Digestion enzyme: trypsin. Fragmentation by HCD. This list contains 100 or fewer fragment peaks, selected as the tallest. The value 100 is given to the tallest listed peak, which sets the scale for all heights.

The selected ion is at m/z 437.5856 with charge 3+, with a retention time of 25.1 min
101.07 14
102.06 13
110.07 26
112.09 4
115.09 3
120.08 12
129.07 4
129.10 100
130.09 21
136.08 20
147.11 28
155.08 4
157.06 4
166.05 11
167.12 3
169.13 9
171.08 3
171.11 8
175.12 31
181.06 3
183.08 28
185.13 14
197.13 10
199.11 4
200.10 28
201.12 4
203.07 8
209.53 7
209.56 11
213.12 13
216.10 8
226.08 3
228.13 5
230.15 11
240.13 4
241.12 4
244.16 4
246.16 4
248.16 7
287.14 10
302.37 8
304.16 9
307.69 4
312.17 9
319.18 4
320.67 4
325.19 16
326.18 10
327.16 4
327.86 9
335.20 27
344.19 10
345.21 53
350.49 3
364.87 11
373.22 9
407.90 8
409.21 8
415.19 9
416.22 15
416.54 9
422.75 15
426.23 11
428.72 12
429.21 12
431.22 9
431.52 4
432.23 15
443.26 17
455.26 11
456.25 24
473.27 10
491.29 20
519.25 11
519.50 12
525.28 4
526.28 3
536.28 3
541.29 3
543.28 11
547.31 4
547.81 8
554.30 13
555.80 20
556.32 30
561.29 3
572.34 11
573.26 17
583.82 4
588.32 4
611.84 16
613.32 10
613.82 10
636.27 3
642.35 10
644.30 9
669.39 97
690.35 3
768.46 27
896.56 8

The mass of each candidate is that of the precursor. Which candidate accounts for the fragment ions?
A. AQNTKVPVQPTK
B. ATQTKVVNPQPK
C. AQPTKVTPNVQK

Selected: A, AQNTKVPVQPTK.

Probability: 99%
What each peak is: immonium Q = 101.07; y1-18 = 129.10; y1-17 = 130.09; y1 = 147.11; b2-17 = 183.08; b2 = 200.10; y4-18^2 = 228.13; y2-18 = 230.15; y2 = 248.16; internal-PVQ = 325.19; internal-NTK-18 = 326.18; internal-QPT = 327.16; y6^2 = 335.20; internal-NTK = 344.19; y3 = 345.21; b4 = 415.19; internal-VQPT = 426.23; internal-NTKV = 443.26; y4-18 = 455.26; y4-17 = 456.25; y4 = 473.27; b5-18 = 525.28; b5 = 543.28; y10-17^2 = 547.81; y10^2 = 556.32; y5 = 572.34; y11-17^2 = 611.84; b6 = 642.35; y6 = 669.39; y7 = 768.46; y8 = 896.56